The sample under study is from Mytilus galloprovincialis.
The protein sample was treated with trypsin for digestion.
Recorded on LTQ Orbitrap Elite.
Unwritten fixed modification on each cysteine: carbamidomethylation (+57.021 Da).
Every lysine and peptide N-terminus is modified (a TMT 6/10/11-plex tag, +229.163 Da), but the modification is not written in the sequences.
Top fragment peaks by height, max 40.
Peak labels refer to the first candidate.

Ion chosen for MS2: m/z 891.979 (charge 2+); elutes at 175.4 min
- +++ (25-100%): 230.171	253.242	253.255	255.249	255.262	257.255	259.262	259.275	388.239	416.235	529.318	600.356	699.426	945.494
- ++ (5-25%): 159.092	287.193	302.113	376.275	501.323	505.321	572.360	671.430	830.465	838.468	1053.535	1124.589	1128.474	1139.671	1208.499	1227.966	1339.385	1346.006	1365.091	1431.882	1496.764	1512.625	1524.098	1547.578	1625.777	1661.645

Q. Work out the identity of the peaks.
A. 159.092 (immonium W), 230.171 (intact tag), 287.193 (b1), 376.275 (y1), 388.239 (a2), 416.235 (b2), 501.323 (a3), 505.321 (y2), 529.318 (b3), 572.360 (a4), 600.356 (b4), 671.430 (a5), 699.426 (b5), 830.465 (b6), 838.468 (y4), 945.494 (b7), 1496.764 (y10)

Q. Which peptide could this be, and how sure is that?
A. GEIAVMDWFEK
P(correct): 99%

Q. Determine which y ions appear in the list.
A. y1, y2, y4 and y10.

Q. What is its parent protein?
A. Granulins domain-containing protein (MGAL_10B073416, A0A8B6EV71), residues 424 to 434 (not unique: other genes encoding it, 3).

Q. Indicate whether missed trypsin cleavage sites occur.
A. No missed cleavages.

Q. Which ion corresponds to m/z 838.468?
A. m/z 838.468 is assigned as y4, that is, the last 4 residues (WFEK), charge 1+.